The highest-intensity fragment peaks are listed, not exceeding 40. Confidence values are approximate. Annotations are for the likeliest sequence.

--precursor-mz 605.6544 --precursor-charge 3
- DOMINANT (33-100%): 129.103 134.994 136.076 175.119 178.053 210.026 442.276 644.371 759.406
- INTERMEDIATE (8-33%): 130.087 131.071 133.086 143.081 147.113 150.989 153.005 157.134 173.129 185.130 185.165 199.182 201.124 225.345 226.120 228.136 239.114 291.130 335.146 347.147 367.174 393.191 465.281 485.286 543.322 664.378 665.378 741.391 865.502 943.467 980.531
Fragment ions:
* 175.119 = y1+
* 442.276 = y4+
* 543.322 = y5+
* 644.371 = y6+
* 465.281 = b4+
* 943.467 = b8+
* 741.391 = y7-H2O+
* 199.182 = a2+
* 136.076 = immonium Y
Sequence: ILHTPMSYIDTTPLGR [0.90]
Molecular formula: C81H131N21O24S; Monoisotopic mass: 1813.9397 Da; Mass error: +0.9 ppm; Bonds covered: 6 of 15; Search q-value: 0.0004; Residues the ladder does not order: I1-T4, P5-Y8, I9-D10, P13-G15

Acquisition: The study's record names Chlamydomonas reinhardtii and Saccharomyces cerevisiae. Peptides were generated by digestion with trypsin. Note that the instrument was Q Exactive HF. Fragment peaks have been charge-reduced to 1+ wherever their charge could be determined.